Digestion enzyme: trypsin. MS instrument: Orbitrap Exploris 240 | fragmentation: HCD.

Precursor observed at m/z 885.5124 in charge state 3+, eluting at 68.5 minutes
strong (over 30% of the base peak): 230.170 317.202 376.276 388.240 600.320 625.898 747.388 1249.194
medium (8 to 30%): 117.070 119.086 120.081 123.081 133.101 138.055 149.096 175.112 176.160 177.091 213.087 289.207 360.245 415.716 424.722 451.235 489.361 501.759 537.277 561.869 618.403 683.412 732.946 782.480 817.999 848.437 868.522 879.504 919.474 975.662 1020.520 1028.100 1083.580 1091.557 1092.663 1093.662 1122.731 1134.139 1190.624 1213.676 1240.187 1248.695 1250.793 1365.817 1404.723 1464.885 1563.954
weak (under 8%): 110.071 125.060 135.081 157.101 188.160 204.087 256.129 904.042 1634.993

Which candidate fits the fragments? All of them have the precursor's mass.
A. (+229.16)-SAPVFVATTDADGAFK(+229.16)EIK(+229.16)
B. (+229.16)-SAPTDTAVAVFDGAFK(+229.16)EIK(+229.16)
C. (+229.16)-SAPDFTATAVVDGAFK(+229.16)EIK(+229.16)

Option C, (+229.16)-SAPDFTATAVVDGAFK(+229.16)EIK(+229.16).

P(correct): 99%
Peak annotations: [(120.08, "imm F"), (213.09, "PD internal"), (230.17, "tag ion"), (289.21, "a1"), (317.20, "b1"), (360.25, "a2"), (376.28, "y1"), (388.24, "b2"), (489.36, "y2"), (561.87, "y5^2+"), (600.32, "b4"), (618.40, "y3"), (625.90, "y7^2+"), (683.41, "y8^2+"), (732.95, "y9^2+"), (747.39, "b5"), (782.48, "y10^2+"), (818.00, "y11^2+"), (848.44, "b6"), (868.52, "y12^2+"), (879.50, "precursor-18^3+"), (904.04, "y13^2+"), (919.47, "b7"), (975.66, "y4"), (1020.52, "b8"), (1028.10, "y15^2+"), (1083.58, "b17^2+"), (1091.56, "b9"), (1122.73, "y5"), (1134.14, "y17^2+"), (1190.62, "b10"), (1250.79, "y7"), (1365.82, "y8"), (1404.72, "b12"), (1464.89, "y9"), (1563.95, "y10"), (1634.99, "y11")]